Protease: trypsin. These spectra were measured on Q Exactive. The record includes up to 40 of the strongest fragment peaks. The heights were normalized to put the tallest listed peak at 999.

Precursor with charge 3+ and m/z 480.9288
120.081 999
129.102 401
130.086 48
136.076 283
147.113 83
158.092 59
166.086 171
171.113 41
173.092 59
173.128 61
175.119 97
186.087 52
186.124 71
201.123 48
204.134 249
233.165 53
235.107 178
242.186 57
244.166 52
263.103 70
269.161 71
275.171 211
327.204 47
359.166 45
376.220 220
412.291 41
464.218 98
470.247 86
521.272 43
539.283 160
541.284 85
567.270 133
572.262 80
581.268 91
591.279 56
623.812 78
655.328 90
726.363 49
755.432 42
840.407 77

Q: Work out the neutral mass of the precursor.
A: The m/z less the proton mass (1.00728), all multiplied by 3, is 1439.765 Da.

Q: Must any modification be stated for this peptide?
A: The answer is no.

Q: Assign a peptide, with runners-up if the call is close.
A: LKVALDDFYTAGK
Estimated probability: 99%

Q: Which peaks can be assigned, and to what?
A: 120.081: imm(F), 129.102: y1-H2O, 136.076: imm(Y), 204.134: y2, 376.220: y4, 275.171: y3, 235.107: internal-DF-CO, 539.283: y5, 147.113: y1, 186.124: y2-H2O, 263.103: internal-DF, 173.092: internal-TA, 242.186: b2, 130.086: y1-NH3, 521.272: y5-H2O, 755.432: b7, 171.113: internal-VA, 412.291: b4
Likely also present: AEKDFIDFINANAGTHR (4+, m/z 480.49): 175.119: y1, 470.247: y4, 541.284: y5, 591.279: b5, 655.328: y6, 726.363: y7, 840.407: y8